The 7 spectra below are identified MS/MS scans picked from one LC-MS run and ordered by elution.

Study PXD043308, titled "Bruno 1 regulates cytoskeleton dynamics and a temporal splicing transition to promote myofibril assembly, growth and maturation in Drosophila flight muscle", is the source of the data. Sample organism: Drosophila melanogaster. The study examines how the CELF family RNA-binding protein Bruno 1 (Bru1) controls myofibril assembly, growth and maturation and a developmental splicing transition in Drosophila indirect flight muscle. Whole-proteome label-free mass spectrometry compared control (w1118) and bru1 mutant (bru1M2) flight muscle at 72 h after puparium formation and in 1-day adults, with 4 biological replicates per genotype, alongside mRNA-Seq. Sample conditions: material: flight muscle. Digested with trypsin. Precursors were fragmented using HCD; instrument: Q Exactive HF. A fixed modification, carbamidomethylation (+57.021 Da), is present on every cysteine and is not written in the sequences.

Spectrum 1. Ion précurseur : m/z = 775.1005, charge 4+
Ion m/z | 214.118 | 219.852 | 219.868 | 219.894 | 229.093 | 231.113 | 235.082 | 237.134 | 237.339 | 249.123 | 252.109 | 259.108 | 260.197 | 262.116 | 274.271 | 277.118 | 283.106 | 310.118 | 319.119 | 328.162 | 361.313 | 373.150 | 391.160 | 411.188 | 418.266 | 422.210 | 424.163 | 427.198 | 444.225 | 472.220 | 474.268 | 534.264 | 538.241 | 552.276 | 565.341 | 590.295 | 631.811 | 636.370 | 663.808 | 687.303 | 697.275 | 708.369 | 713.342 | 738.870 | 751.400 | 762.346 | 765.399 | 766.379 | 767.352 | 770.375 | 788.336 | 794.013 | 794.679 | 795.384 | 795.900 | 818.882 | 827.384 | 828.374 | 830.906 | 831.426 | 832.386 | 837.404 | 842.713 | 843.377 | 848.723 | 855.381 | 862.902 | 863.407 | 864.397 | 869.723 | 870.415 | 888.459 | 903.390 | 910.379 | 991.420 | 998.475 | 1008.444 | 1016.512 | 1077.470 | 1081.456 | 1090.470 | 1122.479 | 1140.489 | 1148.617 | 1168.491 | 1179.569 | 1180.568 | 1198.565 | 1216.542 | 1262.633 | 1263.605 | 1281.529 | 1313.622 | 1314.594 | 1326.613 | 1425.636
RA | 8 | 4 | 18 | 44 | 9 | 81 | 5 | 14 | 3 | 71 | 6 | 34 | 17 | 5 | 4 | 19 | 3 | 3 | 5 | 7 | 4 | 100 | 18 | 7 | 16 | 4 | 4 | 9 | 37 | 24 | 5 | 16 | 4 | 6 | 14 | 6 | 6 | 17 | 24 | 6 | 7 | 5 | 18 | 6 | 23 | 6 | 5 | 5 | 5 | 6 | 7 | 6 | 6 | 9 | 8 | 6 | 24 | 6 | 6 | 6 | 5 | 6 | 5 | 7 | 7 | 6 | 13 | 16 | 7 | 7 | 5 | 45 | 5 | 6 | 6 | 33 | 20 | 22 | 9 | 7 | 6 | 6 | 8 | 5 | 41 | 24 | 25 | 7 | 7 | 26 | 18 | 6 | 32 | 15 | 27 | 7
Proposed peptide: EFNVLNHGDCWANNVM[+15.9949]YQHDAFGTIK at M+1 (very high)
Intensity explained: 55%
Explained peaks: y2 at 260.197; y4 at 418.266; y5 at 565.341; y6 at 636.370; y7 at 751.400; y8 at 888.459; y9 at 1016.512; y10 at 1179.569; y10(2+) at 590.295; y11 at 1326.613; y11(2+) at 663.808; y12(2+) at 713.342; y13(2+) at 770.375; y14(2+) at 827.384; y15(2+) at 862.902; y20(3+) at 794.013; y22(3+) at 869.723; b2 at 277.118; b3 at 391.160; y11-CH4SO(2+) at 631.811; y14-CH4SO(2+) at 795.384; y14-NH3(2+) at 818.882; y15-CH4SO(2+) at 830.906; b2-H2O at 259.108; b3-H2O at 373.150; b4-H2O at 472.220; b9-H2O at 1008.444; b10-H2O at 1168.491; a2 at 249.123; internal NV at 214.118; internal NN at 229.093; internal NH at 252.109; internal FN at 262.116; internal NNV at 328.162; internal FNVL at 474.268; y15(2+) 13C at 863.407; y10 13C at 1180.568

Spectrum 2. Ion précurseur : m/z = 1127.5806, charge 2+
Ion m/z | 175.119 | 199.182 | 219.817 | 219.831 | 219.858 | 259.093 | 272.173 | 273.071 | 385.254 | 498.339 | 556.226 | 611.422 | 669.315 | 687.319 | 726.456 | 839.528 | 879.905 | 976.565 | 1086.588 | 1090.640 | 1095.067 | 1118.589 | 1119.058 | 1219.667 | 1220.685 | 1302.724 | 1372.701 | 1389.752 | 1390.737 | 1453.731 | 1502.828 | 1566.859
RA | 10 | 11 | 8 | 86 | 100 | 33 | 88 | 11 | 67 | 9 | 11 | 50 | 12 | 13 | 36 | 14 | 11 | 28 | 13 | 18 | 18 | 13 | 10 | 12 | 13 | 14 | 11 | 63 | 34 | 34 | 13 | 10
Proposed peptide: EEISDLLSM[+15.9949]ENHIDLIIPR at M+1 (very high)
Intensity explained: 58%
Explained peaks: y1 at 175.119; y2 at 272.173; y3 at 385.254; y4 at 498.339; y5 at 611.422; y6 at 726.456; y7 at 839.528; y9 at 1090.640; y10 at 1219.667; y12 at 1453.731; y13 at 1566.859; b2 at 259.093; b6 at 687.319; y11-CH4SO at 1302.724; y12-CH4SO at 1389.752; y13-CH4SO at 1502.828; b5-H2O at 556.226; b6-H2O at 669.315

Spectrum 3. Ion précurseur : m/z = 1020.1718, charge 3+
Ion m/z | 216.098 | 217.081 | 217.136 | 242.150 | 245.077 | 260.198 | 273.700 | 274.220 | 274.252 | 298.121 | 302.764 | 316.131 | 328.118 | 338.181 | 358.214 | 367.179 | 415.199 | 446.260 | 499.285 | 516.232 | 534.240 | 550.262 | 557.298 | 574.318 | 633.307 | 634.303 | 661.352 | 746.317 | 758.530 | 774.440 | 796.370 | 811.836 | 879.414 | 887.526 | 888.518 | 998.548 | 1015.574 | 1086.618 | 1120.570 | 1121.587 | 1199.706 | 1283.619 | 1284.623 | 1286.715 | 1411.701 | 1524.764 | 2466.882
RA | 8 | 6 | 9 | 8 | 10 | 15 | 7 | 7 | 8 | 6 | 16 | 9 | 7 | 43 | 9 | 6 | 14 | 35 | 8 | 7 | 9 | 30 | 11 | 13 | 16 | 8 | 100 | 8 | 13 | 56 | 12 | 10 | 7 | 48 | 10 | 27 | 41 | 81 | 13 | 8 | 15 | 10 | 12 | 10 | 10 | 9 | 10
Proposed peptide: FAPSMVYTEDSVVDETSLAQLISQGELK at M+1 (high)
Intensity explained: 70%
Explained peaks: y2 at 260.198; y4 at 446.260; y5 at 574.318; y6 at 661.352; y7 at 774.440; y8 at 887.526; y9 at 1015.574; y10 at 1086.618; y11 at 1199.706; y12 at 1286.715; b5 at 534.240; b6 at 633.307; b7 at 796.370; y5-NH3 at 557.298; y9-NH3 at 998.548; y9-H2O(2+) at 499.285; y26-NH3(2+) at 1411.701; b5-H2O at 516.232; b8-H2O at 879.414; internal SQ at 216.098; internal ED-CO at 217.081; internal QL at 242.150; internal ED at 245.077; internal PSM-H2O at 298.121; internal PSM at 316.131; internal PSMV at 415.199

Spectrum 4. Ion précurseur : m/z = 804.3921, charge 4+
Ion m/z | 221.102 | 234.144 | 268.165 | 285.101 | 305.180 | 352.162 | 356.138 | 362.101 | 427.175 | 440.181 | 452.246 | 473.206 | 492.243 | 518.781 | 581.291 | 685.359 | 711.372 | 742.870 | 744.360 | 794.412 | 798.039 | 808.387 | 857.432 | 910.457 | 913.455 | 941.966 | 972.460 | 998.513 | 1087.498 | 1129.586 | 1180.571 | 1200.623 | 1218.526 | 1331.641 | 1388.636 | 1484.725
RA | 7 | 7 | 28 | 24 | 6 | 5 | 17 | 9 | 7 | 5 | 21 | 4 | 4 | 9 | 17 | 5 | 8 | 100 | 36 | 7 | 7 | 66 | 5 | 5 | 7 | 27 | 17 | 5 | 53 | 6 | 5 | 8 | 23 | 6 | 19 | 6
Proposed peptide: M[+15.9949]HAAYIRPGGVSLDMPLGLMDDIYEFASK at M+1 (very high)
Intensity explained: 90%
Explained peaks: y2 at 234.144; y3 at 305.180; y4 at 452.246; y5 at 581.291; y6 at 744.360; y7 at 857.432; y8 at 972.460; y9 at 1087.498; y10 at 1218.526; y11 at 1331.641; y12 at 1388.636; b2 at 285.101; b3 at 356.138; b4 at 427.175; b6(2+) at 352.162; b13(2+) at 685.359; b14 at 1484.725; b14(2+) at 742.870; b15(2+) at 808.387; b17(2+) at 913.455; b18(2+) at 941.966; b19(2+) at 998.513; b2-CH4SO at 221.102; internal PLG at 268.165; internal MDD at 362.101; internal YEF at 440.181

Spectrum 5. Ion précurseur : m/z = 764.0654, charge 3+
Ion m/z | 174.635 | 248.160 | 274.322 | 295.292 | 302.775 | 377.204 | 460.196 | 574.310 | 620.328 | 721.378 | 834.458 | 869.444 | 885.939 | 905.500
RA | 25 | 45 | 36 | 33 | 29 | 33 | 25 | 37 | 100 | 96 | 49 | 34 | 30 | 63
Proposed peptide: LPMDALVEIECIALTGSVETK at M+1 (high)
Intensity explained: 66%
Explained peaks: y2 at 248.160; y3 at 377.204; y6 at 620.328; y7 at 721.378; y8 at 834.458; y9 at 905.500; b8 at 869.444

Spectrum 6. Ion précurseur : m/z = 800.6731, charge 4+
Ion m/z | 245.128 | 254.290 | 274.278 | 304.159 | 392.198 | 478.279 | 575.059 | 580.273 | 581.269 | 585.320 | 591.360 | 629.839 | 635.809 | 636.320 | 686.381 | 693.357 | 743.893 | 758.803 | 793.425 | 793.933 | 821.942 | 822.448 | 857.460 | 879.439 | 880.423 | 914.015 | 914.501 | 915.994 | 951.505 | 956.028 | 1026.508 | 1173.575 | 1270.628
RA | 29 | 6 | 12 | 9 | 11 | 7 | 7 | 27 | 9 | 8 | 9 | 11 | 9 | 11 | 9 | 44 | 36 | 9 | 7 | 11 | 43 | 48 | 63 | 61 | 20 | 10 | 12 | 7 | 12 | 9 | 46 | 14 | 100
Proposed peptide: ILNHIMAVGTHALDVGALTPFFWLFEER at M+2 (very high)
Intensity explained: 83%
Explained peaks: y2 at 304.159; y4 at 580.273; y5 at 693.357; y6 at 879.439; y7 at 1026.508; y8 at 1173.575; y9 at 1270.628; y9(2+) at 635.809; b4 at 478.279; b5 at 591.360; b12(2+) at 629.839; b13(2+) at 686.381; b14(2+) at 743.893; b16(2+) at 821.942; b17(2+) at 857.460; b18(2+) at 914.015; b11-H2O(2+) at 585.320; b19-NH3(2+) at 956.028; internal PF at 245.128; internal PFF at 392.198; b16(2+) 13C at 822.448

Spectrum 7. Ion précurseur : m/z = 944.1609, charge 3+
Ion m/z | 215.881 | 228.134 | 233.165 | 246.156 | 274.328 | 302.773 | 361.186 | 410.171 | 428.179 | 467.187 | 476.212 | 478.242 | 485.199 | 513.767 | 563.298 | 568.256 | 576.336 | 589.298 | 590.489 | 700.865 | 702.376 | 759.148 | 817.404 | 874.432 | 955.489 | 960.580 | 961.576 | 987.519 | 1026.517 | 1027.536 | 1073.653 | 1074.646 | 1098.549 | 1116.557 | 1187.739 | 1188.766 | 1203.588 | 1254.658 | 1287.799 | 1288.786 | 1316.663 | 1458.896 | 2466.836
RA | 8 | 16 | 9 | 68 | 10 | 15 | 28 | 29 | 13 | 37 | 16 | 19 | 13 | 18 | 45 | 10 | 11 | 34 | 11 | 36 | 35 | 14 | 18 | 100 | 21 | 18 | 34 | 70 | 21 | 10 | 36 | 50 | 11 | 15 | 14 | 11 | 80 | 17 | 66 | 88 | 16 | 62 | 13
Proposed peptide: VVGSAANEQVAVQFLLSEIGDIIDDAR at M+1 (very high)
Intensity explained: 43%
Explained peaks: y2 at 246.156; y3 at 361.186; y4 at 476.212; y5 at 589.298; y6 at 702.376; y7 at 817.404; y8 at 874.432; y9 at 987.519; y10 at 1116.557; y11 at 1203.588; y12 at 1316.663; b10 at 955.489; b11 at 1026.517; y10-H2O at 1098.549; internal QV at 228.134